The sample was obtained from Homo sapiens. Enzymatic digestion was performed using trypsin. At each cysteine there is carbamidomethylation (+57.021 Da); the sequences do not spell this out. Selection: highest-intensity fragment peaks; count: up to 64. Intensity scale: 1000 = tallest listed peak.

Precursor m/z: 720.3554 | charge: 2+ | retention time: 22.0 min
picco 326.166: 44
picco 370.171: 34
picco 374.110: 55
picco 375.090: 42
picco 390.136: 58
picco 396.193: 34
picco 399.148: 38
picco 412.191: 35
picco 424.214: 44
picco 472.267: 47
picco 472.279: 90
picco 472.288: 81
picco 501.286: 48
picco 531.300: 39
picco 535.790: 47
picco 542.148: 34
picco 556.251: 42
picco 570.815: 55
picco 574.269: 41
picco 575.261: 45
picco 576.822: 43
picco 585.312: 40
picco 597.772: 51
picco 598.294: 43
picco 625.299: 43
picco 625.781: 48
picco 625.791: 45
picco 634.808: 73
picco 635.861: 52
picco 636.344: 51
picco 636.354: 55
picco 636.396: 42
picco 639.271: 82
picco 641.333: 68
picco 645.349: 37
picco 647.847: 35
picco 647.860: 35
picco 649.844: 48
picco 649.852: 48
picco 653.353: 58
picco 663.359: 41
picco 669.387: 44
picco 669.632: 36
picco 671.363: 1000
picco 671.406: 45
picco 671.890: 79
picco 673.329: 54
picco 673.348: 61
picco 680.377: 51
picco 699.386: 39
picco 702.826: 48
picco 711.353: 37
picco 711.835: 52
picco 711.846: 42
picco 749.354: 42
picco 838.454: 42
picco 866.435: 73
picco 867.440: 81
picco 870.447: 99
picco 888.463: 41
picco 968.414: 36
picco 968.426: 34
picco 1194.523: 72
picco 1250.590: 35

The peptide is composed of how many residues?
Number of residues: 12.

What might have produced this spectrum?
ATQCLVKS(ph)PEVK
Conf.: 0.99
Other possibilities: nothing close

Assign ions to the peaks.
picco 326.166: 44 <none>
picco 370.171: 34 <none>
picco 374.110: 55 <none>
picco 375.090: 42 <none>
picco 390.136: 58 <none>
picco 396.193: 34 <none>
picco 399.148: 38 <none>
picco 412.191: 35 <none>
picco 424.214: 44 <none>
picco 472.267: 47 <none>
picco 472.279: 90 <y4>
picco 472.288: 81 <none>
picco 501.286: 48 <CLVK internal>
picco 531.300: 39 <none>
picco 535.790: 47 <none>
picco 542.148: 34 <none>
picco 556.251: 42 <b5-H2O>
picco 570.815: 55 <none>
picco 574.269: 41 <b5>
picco 575.261: 45 <none>
picco 576.822: 43 <none>
picco 585.312: 40 <y10-H3PO4^2+>
picco 597.772: 51 <b10^2+>
picco 598.294: 43 <none>
picco 625.299: 43 <y10-H2O^2+>
picco 625.781: 48 <none>
picco 625.791: 45 <y10-NH3^2+>
picco 634.808: 73 <none>
picco 635.861: 52 <none>
picco 636.344: 51 <none>
picco 636.354: 55 <none>
picco 636.396: 42 <none>
picco 639.271: 82 <y5>
picco 641.333: 68 <none>
picco 645.349: 37 <none>
picco 647.847: 35 <none>
picco 647.860: 35 <none>
picco 649.844: 48 <none>
picco 649.852: 48 <none>
picco 653.353: 58 <none>
picco 663.359: 41 <none>
picco 669.387: 44 <y6-H3PO4>
picco 669.632: 36 <none>
picco 671.363: 1000 <precursor-H3PO4^2+>
picco 671.406: 45 <none>
picco 671.890: 79 <none>
picco 673.329: 54 <b6>
picco 673.348: 61 <none>
picco 680.377: 51 <none>
picco 699.386: 39 <none>
picco 702.826: 48 <none>
picco 711.353: 37 <precursor-H2O^2+>
picco 711.835: 52 <precursor-NH3^2+>
picco 711.846: 42 <none>
picco 749.354: 42 <y6-H2O>
picco 838.454: 42 <none>
picco 866.435: 73 <y7>
picco 867.440: 81 <y7 13C>
picco 870.447: 99 <b8-H3PO4>
picco 888.463: 41 <none>
picco 968.414: 36 <none>
picco 968.426: 34 <b8>
picco 1194.523: 72 <b10>
picco 1250.590: 35 <y10-NH3>

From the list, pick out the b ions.
b5, b6, b8 and b10.

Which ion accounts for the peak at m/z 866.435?
The m/z 866.435 peak is y7, meaning the last 7 residues (VKSPEVK), charge 1+.

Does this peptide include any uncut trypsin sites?
1 in total, after K7.